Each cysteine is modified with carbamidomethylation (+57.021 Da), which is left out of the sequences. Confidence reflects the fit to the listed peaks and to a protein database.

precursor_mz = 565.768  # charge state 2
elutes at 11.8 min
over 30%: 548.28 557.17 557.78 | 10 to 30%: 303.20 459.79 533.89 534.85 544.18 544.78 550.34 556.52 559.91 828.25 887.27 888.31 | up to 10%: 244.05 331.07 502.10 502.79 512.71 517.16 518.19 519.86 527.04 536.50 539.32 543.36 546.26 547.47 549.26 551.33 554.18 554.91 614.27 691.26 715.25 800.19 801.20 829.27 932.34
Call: (ac)-RCSAPGESPK
Est. probability: 0.80
Also possible: anything else, 0.20
Fragment ions:
- 244.05: y2
- 517.16: b4 or y5
- 557.17: prec-H2O 2+
- 614.27: y6
- 800.19: b7
- 887.27: b8
- 932.34: y9

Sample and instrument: Sample conditions: run type: standard; material: synthetic tryptic peptide pool. The peptide ions were fragmented by CID; the mass spectrometer was Orbitrap Fusion ETD. Low-resolution MS/MS; allow 0.5 m/z on fragment masses. Material: synthetic peptides.